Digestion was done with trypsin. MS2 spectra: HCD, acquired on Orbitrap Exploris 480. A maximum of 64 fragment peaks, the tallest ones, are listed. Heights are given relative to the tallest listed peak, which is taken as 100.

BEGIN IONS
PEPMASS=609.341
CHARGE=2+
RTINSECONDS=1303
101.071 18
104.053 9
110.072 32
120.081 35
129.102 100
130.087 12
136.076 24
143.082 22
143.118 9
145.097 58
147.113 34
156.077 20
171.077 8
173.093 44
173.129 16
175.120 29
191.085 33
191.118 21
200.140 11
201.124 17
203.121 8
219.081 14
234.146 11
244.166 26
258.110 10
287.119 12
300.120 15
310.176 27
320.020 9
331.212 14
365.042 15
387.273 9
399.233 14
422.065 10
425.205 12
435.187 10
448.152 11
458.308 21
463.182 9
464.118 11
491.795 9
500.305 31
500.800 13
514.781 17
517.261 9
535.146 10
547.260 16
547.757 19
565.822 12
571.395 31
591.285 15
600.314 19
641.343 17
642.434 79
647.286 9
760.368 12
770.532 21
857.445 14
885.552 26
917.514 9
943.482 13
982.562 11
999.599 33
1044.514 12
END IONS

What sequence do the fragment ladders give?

Precursor m/z = 609.341, charge = 2+, neutral mass = 1216.667 Da.

Here is the y series, read from the C-terminus and starting from water plus a proton (19.018):
y1 175.120: +156.102 = R
y3 387.273: +212.153 = possibly L/I + V (order not shown)
y4 458.308: +71.035 = A
y5 571.395: +113.087 = L/I
y6 642.434: +71.039 = A
y7 770.532: +128.098 = K
y8 885.552: +115.020 = D
y9 999.599: +114.047 = N
How far from the last y ion to MH+? 218.08 = possibly A + M(+15.99), or M + S (order not shown)

The b series goes from the N-terminus, and its starting value is a proton (1.007):
b2 219.081: +218.074 = possibly A + M(+15.99), or M + S (order not shown)
b4 448.152: +229.071 = possibly D + N (order not shown)
b6 647.286: +199.134 = possibly A + K (order not shown)
b7 760.368: +113.082 = L/I

What the steps support is [218.074]NDKALA[212.153]R; they leave the rest open. L stands for leucine or isoleucine, which have the same mass.

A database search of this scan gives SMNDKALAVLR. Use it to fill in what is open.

218.074 Da is SM, whose residues add up to 218.073.
212.153 Da is VL, whose residues add up to 212.152.
Whole peptide: calculated 1216.660 Da, measured 1216.667.

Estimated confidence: very strong, 99%
Fragment assignments: 175.120 (y1 +R); 387.273 (y3 +VL); 458.308 (y4 +A); 571.395 (y5 +L); 642.434 (y6 +A); 770.532 (y7 +K); 885.552 (y8 +D); 999.599 (y9 +N); 500.305 (y9^2+); 565.822 (y10^2+ +M); 219.081 (b2 +SM); 448.152 (b4 +ND); 647.286 (b6 +KA); 760.368 (b7 +L); 982.562 (y9-NH3); 491.795 (y9-NH3^2+); 191.085 (a2); 104.053 (imm. M)